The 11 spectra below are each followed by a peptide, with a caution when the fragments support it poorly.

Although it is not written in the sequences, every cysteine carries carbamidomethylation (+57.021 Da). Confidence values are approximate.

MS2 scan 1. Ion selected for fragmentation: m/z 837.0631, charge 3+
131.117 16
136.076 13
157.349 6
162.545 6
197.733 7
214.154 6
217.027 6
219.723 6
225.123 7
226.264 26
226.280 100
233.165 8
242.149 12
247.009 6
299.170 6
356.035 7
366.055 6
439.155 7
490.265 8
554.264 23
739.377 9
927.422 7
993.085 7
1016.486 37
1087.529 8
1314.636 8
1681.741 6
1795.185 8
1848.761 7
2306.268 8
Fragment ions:
554.264	y4+
739.377	y6+
242.149	b2+
299.170	b3+
490.265	y4-CH4SO+
225.123	b2-NH3+
214.154	a2+
136.076	imm Y
Best candidate: LQGGLDGVYQLTSCYN(deam)GKPM(ox)YK (possible, 45%); LQGGLDGVYQ(deam)LTSCYNGKPM(ox)YK (unlikely, 10%)

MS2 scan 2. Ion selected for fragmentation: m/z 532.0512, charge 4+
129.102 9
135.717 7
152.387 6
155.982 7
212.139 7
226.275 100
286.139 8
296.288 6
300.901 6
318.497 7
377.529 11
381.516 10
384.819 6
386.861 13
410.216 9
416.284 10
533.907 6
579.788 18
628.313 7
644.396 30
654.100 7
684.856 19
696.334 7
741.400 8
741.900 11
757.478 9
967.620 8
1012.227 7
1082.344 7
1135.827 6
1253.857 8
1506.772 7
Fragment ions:
416.284	y4+
644.396	y6+
757.478	y7+
967.620	y9+
579.788	b10++
386.861	b10+++
628.313	b11++
684.856	b12++
741.400	b13++
129.102	y1-H2O+
286.139	int IN(deam)G
741.900	b13++ isotope
Best candidate: DFHHEGKPIPPLLIN(deam)GLVK (probable, 85%)
Monoisotopic mass: 2124.1732 Da
Intensity explained: 39%
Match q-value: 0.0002
Taxon: Chlamydomonas reinhardtii

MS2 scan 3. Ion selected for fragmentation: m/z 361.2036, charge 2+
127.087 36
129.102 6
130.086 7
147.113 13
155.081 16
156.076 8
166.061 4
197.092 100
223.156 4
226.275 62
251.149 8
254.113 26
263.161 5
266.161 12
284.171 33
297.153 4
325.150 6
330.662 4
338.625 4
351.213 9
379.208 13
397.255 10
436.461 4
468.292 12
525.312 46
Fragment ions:
147.113	y1+
284.171	y2+
397.255	y3+
468.292	y4+
525.312	y5+
263.161	y5++
197.092	b2+
254.113	b3+
325.150	b4+
129.102	y1-H2O+
130.086	y1-NH3+
266.161	y2-H2O+
297.153	a4+
223.156	int IH-CO
251.149	int IH
379.208	int GAIH
Best candidate: VN(-nh3)GAIHK (likely, 75%)

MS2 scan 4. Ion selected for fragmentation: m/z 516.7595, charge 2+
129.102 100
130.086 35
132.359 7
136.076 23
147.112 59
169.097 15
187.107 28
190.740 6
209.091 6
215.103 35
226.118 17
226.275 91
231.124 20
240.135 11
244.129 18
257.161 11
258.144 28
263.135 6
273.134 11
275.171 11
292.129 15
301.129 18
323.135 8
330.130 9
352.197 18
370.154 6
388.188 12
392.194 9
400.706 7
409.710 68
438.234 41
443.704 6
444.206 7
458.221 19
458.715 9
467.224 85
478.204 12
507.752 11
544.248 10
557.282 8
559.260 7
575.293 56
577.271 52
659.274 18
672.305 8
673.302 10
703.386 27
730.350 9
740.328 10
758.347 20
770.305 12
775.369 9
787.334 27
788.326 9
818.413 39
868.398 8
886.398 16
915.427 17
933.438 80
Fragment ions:
147.112	y1+
275.171	y2+
438.234	y3+
575.293	y4+
703.386	y5+
352.197	y5++
818.413	y6+
409.710	y6++
933.438	y7+
467.224	y7++
215.103	b2+
330.130	b3+
458.221	b4+
758.347	b6+
886.398	b7+
443.704	b7++
129.102	y1-H2O+
130.086	y1-NH3+
257.161	y2-H2O+
258.144	y2-NH3+
557.282	y4-H2O+
400.706	y6-H2O++
915.427	y7-H2O+
458.715	y7-NH3++
577.271	b5-H2O+
740.328	b6-H2O+
868.398	b7-H2O+
187.107	a2+
730.350	a6+
507.752	prec-H2O++
244.129	int DK
273.134	int HY-CO
292.129	int YQ
301.129	int HY
544.248	int DKHY
136.076	imm Y
444.206	b7++ isotope
Best candidate: VDDKHYQK (confident, 99%)
Monoisotopic mass: 1031.5036 Da
Intensity explained: 76%
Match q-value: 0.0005
Taxon: Bos taurus

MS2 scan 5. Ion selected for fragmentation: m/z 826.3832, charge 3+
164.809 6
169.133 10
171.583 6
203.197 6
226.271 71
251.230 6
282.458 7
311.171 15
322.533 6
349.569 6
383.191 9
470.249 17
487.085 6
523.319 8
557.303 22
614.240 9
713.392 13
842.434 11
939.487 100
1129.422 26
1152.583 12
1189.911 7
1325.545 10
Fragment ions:
557.303	y5+
713.392	y7+
842.434	y8+
939.487	y9+
470.249	y9++
1129.422	b11+
1325.545	b13+
311.171	int PVN
383.191	int VPEG
Best candidate: CASDDAHGTVDPVNVPEGVPVGER (probable, 90%)
Monoisotopic mass: 2476.1289 Da
Intensity explained: 58%
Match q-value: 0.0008
Taxon: Chlamydomonas reinhardtii

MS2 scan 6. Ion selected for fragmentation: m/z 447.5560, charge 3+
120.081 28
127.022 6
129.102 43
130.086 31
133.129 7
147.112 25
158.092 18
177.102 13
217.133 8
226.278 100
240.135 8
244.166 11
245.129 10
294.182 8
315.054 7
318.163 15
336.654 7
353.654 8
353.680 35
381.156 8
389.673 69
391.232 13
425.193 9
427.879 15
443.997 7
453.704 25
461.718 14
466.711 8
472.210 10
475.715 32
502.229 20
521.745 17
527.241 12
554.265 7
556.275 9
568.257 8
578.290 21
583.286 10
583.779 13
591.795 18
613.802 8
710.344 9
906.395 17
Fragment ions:
147.112	y1+
294.182	y2+
391.232	y3+
472.210	y8++
521.745	y9++
578.290	y10++
613.802	y11++
129.102	y1-H2O+
130.086	y1-NH3+
158.092	a2+
120.081	imm F
Best candidate: NAIVQVDATPFK plus a calcium ion in place of two protons (+37.947 Da), site not determined (probable, 90%)
Taxon: Chlamydomonas reinhardtii

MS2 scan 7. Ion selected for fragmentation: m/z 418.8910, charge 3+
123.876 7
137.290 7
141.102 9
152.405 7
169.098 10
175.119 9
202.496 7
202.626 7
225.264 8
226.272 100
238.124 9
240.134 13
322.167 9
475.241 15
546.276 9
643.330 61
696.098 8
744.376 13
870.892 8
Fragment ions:
175.119	y1+
475.241	y3+
238.124	y3++
546.276	y4+
643.330	y5+
322.167	y5++
744.376	y6+
169.098	b2+
240.134	b3+
141.102	a2+
Best candidate: PAAASLTPAHYR (confident, 99%)
Monoisotopic mass: 1253.6517 Da
Intensity explained: 50%
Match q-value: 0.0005
Taxon: Chlamydomonas reinhardtii

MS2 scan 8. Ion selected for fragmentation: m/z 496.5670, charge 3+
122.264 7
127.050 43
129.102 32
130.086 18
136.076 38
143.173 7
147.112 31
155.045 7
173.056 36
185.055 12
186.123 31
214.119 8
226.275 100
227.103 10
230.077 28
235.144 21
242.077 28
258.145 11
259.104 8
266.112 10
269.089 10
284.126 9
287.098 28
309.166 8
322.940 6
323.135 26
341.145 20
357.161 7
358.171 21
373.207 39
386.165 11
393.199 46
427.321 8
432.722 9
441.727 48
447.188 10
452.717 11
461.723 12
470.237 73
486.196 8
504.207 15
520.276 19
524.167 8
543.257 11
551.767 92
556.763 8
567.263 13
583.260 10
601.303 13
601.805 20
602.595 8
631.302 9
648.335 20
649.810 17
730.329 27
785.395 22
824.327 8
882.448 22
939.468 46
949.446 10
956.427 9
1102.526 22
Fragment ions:
147.112	y1+
373.207	y3+
520.276	y4+
648.335	y5+
785.395	y6+
393.199	y6++
882.448	y7+
441.727	y7++
939.468	y8+
470.237	y8++
1102.526	y9+
551.767	y9++
601.303	y10++
173.056	b2+
287.098	b3+
386.165	b4+
129.102	y1-H2O+
130.086	y1-NH3+
258.145	y2-H2O+
631.302	y5-NH3+
432.722	y7-H2O++
461.723	y8-NH3++
543.257	y9-NH3++
649.810	y11-NH3++
155.045	b2-H2O+
269.089	b3-H2O+
259.104	a3+
358.171	a4+
186.123	int NV-CO
214.119	int NV
227.103	int PE
230.077	int N(deam)N
136.076	imm Y
Best candidate: GN(deam)NVYGPHQFPEK (probable, 90%); GNN(deam)VYGPHQFPEK (unlikely, 5%)
The fragments leave the site open.
Monoisotopic mass: 1486.6841 Da
Intensity explained: 64%
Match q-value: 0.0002
Taxon: Chlamydomonas reinhardtii

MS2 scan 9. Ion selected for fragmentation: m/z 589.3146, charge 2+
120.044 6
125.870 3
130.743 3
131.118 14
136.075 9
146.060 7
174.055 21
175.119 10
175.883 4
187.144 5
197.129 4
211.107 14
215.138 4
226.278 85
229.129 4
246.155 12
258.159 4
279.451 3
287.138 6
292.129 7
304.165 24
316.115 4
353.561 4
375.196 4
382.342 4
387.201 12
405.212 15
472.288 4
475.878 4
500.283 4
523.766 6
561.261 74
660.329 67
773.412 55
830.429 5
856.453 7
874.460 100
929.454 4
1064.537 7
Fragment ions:
175.119	y1+
246.155	y2+
375.196	y3+
561.261	y5+
660.329	y6+
773.412	y7+
874.460	y8+
1064.537	y9+
304.165	b2+
405.212	b3+
229.129	y2-NH3+
856.453	y8-H2O+
523.766	y9-H2O++
387.201	b3-H2O+
500.283	b4-H2O+
187.144	int TL-CO
197.129	int TL-H2O
215.138	int TL
292.129	int W(kyn)T
316.115	int GEE
Best candidate: LW(kyn)TLVGEEAR (probable, 90%)
Monoisotopic mass: 1176.6139 Da
Intensity explained: 67%
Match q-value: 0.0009
Taxon: Chlamydomonas reinhardtii

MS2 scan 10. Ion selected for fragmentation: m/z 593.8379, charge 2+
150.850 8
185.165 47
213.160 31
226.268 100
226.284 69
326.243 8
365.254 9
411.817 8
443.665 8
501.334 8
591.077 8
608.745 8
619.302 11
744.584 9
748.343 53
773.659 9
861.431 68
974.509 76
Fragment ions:
619.302	y5+
748.343	y6+
861.431	y7+
974.509	y8+
213.160	b2+
326.243	b3+
185.165	a2+
Best candidate: VLLLEDQ(-nh3)VFK (unlikely, 35%)

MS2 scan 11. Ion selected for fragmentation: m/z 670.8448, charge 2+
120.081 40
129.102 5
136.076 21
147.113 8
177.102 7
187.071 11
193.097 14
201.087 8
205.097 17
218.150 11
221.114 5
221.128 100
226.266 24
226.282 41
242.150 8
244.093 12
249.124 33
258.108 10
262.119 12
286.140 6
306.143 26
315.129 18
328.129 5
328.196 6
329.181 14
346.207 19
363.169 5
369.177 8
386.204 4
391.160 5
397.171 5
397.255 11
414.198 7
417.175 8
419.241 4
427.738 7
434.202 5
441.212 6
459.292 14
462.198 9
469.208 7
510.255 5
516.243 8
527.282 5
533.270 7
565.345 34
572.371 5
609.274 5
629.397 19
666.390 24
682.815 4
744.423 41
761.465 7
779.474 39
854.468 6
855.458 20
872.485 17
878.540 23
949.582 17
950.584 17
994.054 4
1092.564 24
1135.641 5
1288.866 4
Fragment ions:
147.113	y1+
218.150	y2+
346.207	y3+
459.292	y4+
572.371	y5+
629.397	y6+
744.423	y7+
872.485	y8+
1092.564	y10+
249.124	b2+
306.143	b3+
469.208	b4+
129.102	y1-H2O+
328.196	y3-H2O+
329.181	y3-NH3+
855.458	y8-NH3+
221.128	a2+
441.212	a4+
177.102	int FG-CO
205.097	int FG
242.150	int IQ
244.093	int QN(deam)
286.140	int N(deam)GI
414.198	int QN(deam)GI
120.081	imm F
136.076	imm Y
Best candidate: TFGYQN(deam)GIIQAK (confident, 99%)
Monoisotopic mass: 1339.6772 Da
Intensity explained: 53%
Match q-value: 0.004
Taxon: Chlamydomonas reinhardtii

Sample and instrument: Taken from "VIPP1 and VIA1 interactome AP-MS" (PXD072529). Species listed for the study: Synechocystis sp. PCC 6803 and Chlamydomonas reinhardtii. The study identifies interaction partners of the chloroplast protein VIA1 and the thylakoid remodelling factor VIPP1, using FLAG and anti-VIPP1 co-immunoprecipitation with mass spectrometry in Chlamydomonas reinhardtii under standard and high light, in wild type and via1 backgrounds, with bead-only or untagged controls. A FLAG IP of a tagged VIA1 ortholog in Synechocystis sp. PCC 6803 tests conservation. Proteins were proteolysed with trypsin. These are HCD spectra.